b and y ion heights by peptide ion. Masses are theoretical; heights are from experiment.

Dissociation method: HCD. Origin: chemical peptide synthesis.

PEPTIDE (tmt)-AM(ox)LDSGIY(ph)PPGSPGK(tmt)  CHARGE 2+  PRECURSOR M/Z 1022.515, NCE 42
[301.207, 400] b(1)+
[376.276, 280] y(1)+
[433.297, 90] y(2)+
[434.758, 50] y(7)++
[448.243, 110] b(2)+
[530.350, 999] y(3)+
[561.327, 20] b(3)+
[617.382, 200] y(4)+
[674.403, 130] y(5)+
[676.354, 80] b(4)+
[763.386, 30] b(5)+
[771.456, 320] y(6)+
[820.407, 90] b(6)+
[868.509, 649] y(7)+
[933.491, 40] b(7)+
[1111.539, 20] y(8)+
[1176.521, 20] b(8)+

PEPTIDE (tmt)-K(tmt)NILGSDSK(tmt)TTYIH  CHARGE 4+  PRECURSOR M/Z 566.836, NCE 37
[156.077, 999] y(1)+
[269.161, 110] y(2)+
[294.218, 30] b(1)++
[351.239, 60] b(2)++
[407.781, 200] b(3)++
[432.224, 20] y(3)+
[464.323, 170] b(4)++
[492.834, 70] b(5)++
[536.350, 40] b(6)++
[539.808, 30] y(7)++
[544.341, 170] b(9)+++
[578.024, 180] b(10)+++
[593.863, 180] b(7)++
[611.706, 649] b(11)+++
[637.379, 20] b(8)++
[666.061, 519] b(12)+++
[669.349, 20] y(10)++
[701.471, 10] b(2)+
[703.756, 250] b(13)+++
[917.056, 30] b(11)++
[998.588, 30] b(12)++

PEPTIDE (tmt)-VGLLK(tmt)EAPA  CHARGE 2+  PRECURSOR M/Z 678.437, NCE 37
[187.108, 220] y(2)+
[258.145, 30] y(3)+
[329.239, 300] b(1)+
[386.260, 160] b(2)+
[485.347, 200] b(5)++
[499.344, 210] b(3)+
[549.868, 999] b(6)++
[585.387, 919] b(7)++
[612.428, 170] b(4)+
[633.913, 40] b(8)++
[744.445, 110] y(5)+
[857.529, 70] y(6)+
[969.686, 10] b(5)+
[970.613, 30] y(7)+
[1027.635, 150] y(8)+
[1098.729, 40] b(6)+
[1169.766, 30] b(7)+

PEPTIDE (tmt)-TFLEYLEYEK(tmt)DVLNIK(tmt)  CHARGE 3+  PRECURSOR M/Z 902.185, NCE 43
[331.218, 749] b(1)+
[376.276, 999] y(1)+
[478.286, 779] b(2)+
[489.360, 350] y(2)+
[591.370, 589] b(3)+
[603.403, 460] y(3)+
[644.424, 140] y(7)++
[708.945, 50] y(8)++
[716.487, 360] y(4)+
[720.413, 919] b(4)+
[790.477, 120] y(9)++
[815.555, 260] y(5)+
[883.476, 539] b(5)+
[911.540, 60] y(11)++
[930.582, 150] y(6)+
[945.500, 330] b(11)++
[995.035, 50] b(12)++
[996.560, 220] b(6)+
[1051.577, 40] b(13)++
[1108.598, 50] b(14)++
[1125.603, 270] b(7)+
[1288.666, 60] b(8)+
[1417.709, 50] b(9)+

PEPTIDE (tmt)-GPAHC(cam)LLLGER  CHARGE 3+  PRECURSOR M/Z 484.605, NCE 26
[175.119, 140] y(1)+
[287.192, 30] b(1)+
[296.674, 549] b(4)++
[304.162, 20] y(2)+
[361.183, 300] y(3)+
[376.689, 999] b(5)++
[430.737, 80] y(7)++
[433.231, 579] b(6)++
[455.282, 759] b(3)+
[474.267, 529] y(4)+
[489.773, 370] b(7)++
[499.266, 110] y(8)++
[546.315, 80] b(8)++
[574.826, 20] b(9)++
[587.351, 719] y(5)+
[592.340, 330] b(4)+
[639.347, 40] b(10)++
[700.435, 569] y(6)+
[752.371, 20] b(5)+
[860.466, 529] y(7)+

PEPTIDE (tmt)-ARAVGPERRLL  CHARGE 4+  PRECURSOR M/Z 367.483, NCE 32
[132.102, 60] y(1)+
[229.158, 250] b(2)++
[245.186, 20] y(2)+
[264.676, 50] b(3)++
[279.198, 280] y(4)++
[301.207, 80] b(1)+
[314.211, 50] b(4)++
[342.721, 999] b(5)++
[343.719, 60] y(5)++
[356.215, 90] b(8)+++
[389.575, 20] y(10)+++
[391.248, 50] b(6)++
[392.245, 70] y(6)++
[401.287, 60] y(3)+
[408.249, 120] b(9)+++
[420.756, 450] y(7)++
[445.944, 30] b(10)+++
[455.769, 260] b(7)++
[470.290, 240] y(8)++
[505.809, 190] y(9)++
[533.820, 50] b(8)++

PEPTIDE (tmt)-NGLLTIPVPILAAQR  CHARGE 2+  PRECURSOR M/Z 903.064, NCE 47
[175.119, 500] y(1)+
[303.178, 80] y(2)+
[344.213, 539] b(1)+
[374.215, 70] y(3)+
[401.235, 999] b(2)+
[445.252, 110] y(4)+
[514.319, 919] b(3)+
[558.336, 80] y(5)+
[627.403, 549] b(4)+
[671.420, 20] y(6)+
[728.450, 450] b(5)+
[768.473, 130] y(7)+
[841.534, 160] b(6)+
[867.541, 20] y(8)+
[964.594, 210] y(9)+
[1037.656, 30] b(8)+
[1077.678, 40] y(10)+
[1134.708, 10] b(9)+
[1178.726, 50] y(11)+
[1291.810, 20] y(12)+
[1461.915, 10] y(14)+

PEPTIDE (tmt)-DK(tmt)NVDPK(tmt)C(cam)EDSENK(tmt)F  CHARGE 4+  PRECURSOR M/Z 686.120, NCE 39
[166.086, 10] y(1)+
[345.197, 150] b(1)+
[351.731, 50] b(2)++
[408.753, 150] b(3)++
[458.287, 70] b(4)++
[495.640, 20] b(7)+++
[515.800, 999] b(5)++
[523.344, 60] y(2)+
[548.983, 10] b(8)+++
[591.997, 20] b(9)+++
[630.340, 110] b(10)+++
[637.387, 70] y(3)+
[702.364, 10] b(12)+++
[740.379, 10] b(13)+++
[766.430, 20] y(4)+
[799.761, 10] y(14)+++
[807.914, 10] y(9)++
[816.498, 20] b(3)+
[853.462, 100] y(5)+
[856.440, 320] y(10)++
[915.566, 10] b(4)+
[945.006, 20] b(10)++
[968.489, 30] y(6)+
[1030.593, 130] b(5)+
[1097.531, 20] y(7)+
[1257.562, 30] y(8)+

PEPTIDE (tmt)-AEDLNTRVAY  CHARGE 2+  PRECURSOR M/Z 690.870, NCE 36
[182.081, 120] y(1)+
[253.118, 110] y(2)+
[301.207, 160] b(1)+
[352.187, 10] y(3)+
[430.250, 140] b(2)+
[508.288, 40] y(4)+
[515.280, 460] b(7)++
[545.277, 699] b(3)+
[564.814, 90] b(8)++
[600.333, 190] b(9)++
[609.336, 999] y(5)+
[658.361, 230] b(4)+
[723.378, 50] y(6)+
[772.404, 280] b(5)+
[836.462, 559] y(7)+
[873.452, 80] b(6)+
[951.489, 130] y(8)+
[1080.532, 110] y(9)+

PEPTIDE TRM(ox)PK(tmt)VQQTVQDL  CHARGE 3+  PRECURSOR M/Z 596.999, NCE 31
[132.102, 330] y(1)+
[247.129, 490] y(2)+
[258.156, 50] b(2)+
[375.187, 160] y(3)+
[405.191, 100] b(3)+
[430.255, 190] b(5)++
[474.256, 50] y(4)+
[479.789, 400] b(6)++
[543.818, 440] b(7)++
[607.847, 380] b(8)++
[644.377, 90] y(9)++
[658.371, 919] b(9)++
[707.906, 999] b(10)++
[771.935, 549] b(11)++
[829.448, 460] b(12)++

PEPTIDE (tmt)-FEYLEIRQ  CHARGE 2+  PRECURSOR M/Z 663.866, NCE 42
[147.076, 200] y(1)+
[303.178, 120] y(2)+
[377.239, 330] b(1)+
[416.262, 809] y(3)+
[506.281, 859] b(2)+
[545.304, 80] y(4)+
[590.832, 170] b(7)++
[658.388, 90] y(5)+
[669.345, 939] b(3)+
[782.429, 599] b(4)+
[821.452, 280] y(6)+
[911.471, 999] b(5)+
[950.494, 160] y(7)+
[1024.555, 100] b(6)+

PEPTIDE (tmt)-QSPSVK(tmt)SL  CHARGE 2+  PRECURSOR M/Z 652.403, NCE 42
[358.229, 999] b(1)+
[445.261, 639] b(2)+
[543.340, 110] b(6)++
[576.392, 450] y(3)+
[586.856, 150] b(7)++
[629.346, 220] b(4)+
[675.460, 150] y(4)+
[728.414, 330] b(5)+
[762.492, 170] y(5)+
[859.545, 619] y(6)+
[946.577, 490] y(7)+

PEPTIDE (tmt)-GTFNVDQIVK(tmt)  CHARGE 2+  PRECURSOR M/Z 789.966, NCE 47
[287.192, 679] b(1)+
[376.276, 949] y(1)+
[388.239, 869] b(2)+
[475.344, 470] y(2)+
[535.308, 480] b(3)+
[588.428, 120] y(3)+
[649.351, 999] b(4)+
[716.487, 90] y(4)+
[748.419, 160] b(5)+
[831.514, 40] y(5)+
[863.446, 699] b(6)+
[930.582, 20] y(6)+
[991.505, 210] b(7)+
[1104.589, 20] b(8)+

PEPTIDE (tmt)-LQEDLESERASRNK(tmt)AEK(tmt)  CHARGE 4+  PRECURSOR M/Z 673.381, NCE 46
[343.254, 430] b(1)+
[376.276, 739] y(1)+
[471.313, 340] b(2)+
[505.318, 190] y(2)+
[506.647, 80] y(9)+++
[524.332, 90] y(5)++
[576.355, 180] y(3)+
[578.672, 170] y(11)+++
[600.355, 180] b(3)+
[645.898, 60] y(7)++
[659.381, 270] y(13)+++
[681.417, 160] y(8)++
[715.382, 999] b(4)+
[772.417, 90] b(16)+++
[828.466, 180] b(5)+
[957.509, 110] b(6)+
[1158.121, 50] b(16)++
[1173.584, 70] b(8)+